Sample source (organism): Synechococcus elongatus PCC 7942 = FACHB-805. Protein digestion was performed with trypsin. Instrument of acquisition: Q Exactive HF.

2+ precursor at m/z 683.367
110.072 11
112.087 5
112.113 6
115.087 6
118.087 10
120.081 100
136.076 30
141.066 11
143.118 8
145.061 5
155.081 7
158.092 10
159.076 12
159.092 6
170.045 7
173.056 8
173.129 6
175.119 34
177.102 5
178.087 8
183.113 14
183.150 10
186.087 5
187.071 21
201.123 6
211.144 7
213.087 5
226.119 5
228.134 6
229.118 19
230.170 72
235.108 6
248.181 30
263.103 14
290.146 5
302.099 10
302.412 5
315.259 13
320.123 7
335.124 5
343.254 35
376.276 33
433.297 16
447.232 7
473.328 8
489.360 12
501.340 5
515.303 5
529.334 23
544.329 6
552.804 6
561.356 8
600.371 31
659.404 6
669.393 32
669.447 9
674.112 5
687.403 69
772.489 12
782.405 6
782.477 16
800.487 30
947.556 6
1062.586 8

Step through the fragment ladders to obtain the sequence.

The precursor's neutral mass is 1364.719 Da, given m/z 683.367 and charge 2+.

The b-ion series, read from the N-terminus, with a start of 1.007 (one proton):
b1 343.254: +342.247 = L/I with the terminal +229.16
b2 529.334: +186.080 = W
b3 600.371: +71.037 = A
b4 687.403: +87.032 = S
b5 800.487: +113.084 = L/I
b6 947.556: +147.069 = F
b7 1062.586: +115.030 = D
MH+ - H2O - last b ion: 285.13 = maybe E + R, or V + W; order not shown

Together the steps give (+229.16)-LWASLFD[285.13], with each open stretch written as its mass. Read L as L or I.

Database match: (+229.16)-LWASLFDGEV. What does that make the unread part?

285.13: GEV, 285.132 by calculation
Peptide mass: 1364.718 Da (calculated).

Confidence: 99%
What each peak is: F immonium (120.081) | cleaved tag (230.170) | b4 (687.403) | b1 (343.254) | b4-18 (669.393) | b3 (600.371) | b5 (800.487) | b2 (529.334) | int(GE) (187.071) | y2-18 (229.118) | b5-18 (782.477) | int(FD) (263.103) | int(SL-18) (183.113) | a1 (315.259) | a5 (772.489) | int(AS) (159.076) | int(AS-18) (141.066) | y1 (118.087) | int(DGE) (302.099) | b7 (1062.586) | int(DG) (173.056) | int(FDG) (320.123) | W immonium (159.092) | int(FD-28) (235.108) | int(SL) (201.123) | b6 (947.556) | int(SL-28) (173.129) | a4 (659.404) | int(DG-28) (145.061) | a2 (501.340)